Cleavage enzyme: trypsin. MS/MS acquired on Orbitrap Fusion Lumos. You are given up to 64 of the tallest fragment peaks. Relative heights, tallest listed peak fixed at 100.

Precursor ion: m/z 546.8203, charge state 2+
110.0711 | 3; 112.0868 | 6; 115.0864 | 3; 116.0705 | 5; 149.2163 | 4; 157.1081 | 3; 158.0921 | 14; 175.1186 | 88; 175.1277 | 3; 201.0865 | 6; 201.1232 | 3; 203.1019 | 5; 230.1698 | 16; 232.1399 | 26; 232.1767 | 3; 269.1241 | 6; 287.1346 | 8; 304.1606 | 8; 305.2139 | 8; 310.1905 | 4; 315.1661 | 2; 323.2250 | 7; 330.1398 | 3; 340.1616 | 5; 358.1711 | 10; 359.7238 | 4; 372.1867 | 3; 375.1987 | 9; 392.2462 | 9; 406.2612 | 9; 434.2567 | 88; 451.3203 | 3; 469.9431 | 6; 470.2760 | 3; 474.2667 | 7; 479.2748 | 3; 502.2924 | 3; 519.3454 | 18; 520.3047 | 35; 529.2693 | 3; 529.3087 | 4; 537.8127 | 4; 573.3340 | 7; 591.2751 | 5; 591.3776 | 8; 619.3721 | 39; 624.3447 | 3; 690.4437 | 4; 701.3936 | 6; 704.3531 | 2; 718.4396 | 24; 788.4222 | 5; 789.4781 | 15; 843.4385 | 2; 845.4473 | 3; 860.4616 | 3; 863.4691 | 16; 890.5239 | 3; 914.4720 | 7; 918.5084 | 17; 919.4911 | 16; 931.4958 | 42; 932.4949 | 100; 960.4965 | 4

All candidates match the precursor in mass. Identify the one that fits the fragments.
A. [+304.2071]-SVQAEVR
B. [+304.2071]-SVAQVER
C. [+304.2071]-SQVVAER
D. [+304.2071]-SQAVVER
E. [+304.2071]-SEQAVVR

C fits best.

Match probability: 99%
Assigned peaks: 112.0868: R-NH3 immonium; 157.1081: y1-H2O; 158.0921: y1-NH3; 175.1186: y1; 287.1346: y2-NH3; 304.1606: y2; 305.2139: intact tag; 358.1711: y3-NH3; 375.1987: y3; 392.2462: b1; 474.2667: y4; 502.2924: b2-H2O; 520.3047: b2; 537.8127: precursor-H2O 2+; 573.3340: y5; 591.3776: a3; 619.3721: b3; 690.4437: a4; 701.3936: y6; 718.4396: b4; 789.4781: b5